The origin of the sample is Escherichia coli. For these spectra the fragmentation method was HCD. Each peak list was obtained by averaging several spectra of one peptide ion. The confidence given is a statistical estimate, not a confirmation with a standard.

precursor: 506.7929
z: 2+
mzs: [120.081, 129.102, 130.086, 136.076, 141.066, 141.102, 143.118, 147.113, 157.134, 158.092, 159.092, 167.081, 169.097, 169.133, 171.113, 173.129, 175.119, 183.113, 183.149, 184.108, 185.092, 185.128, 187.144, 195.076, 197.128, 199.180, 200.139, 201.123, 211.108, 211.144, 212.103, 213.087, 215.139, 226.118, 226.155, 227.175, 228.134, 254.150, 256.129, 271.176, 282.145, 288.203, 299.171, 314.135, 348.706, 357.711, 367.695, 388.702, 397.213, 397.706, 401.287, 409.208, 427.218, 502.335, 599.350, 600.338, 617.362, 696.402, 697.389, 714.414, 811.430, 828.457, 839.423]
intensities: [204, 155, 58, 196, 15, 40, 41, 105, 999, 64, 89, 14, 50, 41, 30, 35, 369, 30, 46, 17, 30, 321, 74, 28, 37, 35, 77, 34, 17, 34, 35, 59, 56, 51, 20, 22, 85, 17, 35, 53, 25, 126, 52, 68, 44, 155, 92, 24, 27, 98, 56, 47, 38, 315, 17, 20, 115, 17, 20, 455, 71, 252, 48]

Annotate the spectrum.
[(175.119, "y1 +R"), (288.203, "y2 +I"), (401.287, "y3 +L"), (502.335, "y4 +T"), (617.362, "y5 +D"), (714.414, "y6 +P"), (357.711, "y6(2+)"), (828.457, "y7 +N"), (185.128, "b2 +AI"), (299.171, "b3 +N"), (158.092, "y1-17"), (599.350, "y5-18"), (600.338, "y5-17"), (696.402, "y6-18"), (697.389, "y6-17"), (348.706, "y6-18(2+)"), (811.430, "y7-17"), (282.145, "b3-17"), (157.134, "a2"), (271.176, "a3"), (184.108, "NP-28 internal"), (185.092, "PD-28 internal"), (187.144, "TL-28 internal"), (197.128, "TL-18 internal"), (199.180, "LI-28 internal"), (200.139, "IN-28 internal"), (212.103, "NP internal"), (213.087, "PD internal"), (215.139, "TL internal"), (227.175, "LI internal"), (228.134, "IN internal"), (314.135, "PDT internal"), (427.218, "PDTL internal")]

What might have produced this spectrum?
AINPDTLIR (confidence 99%)

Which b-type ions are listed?
b2 and b3.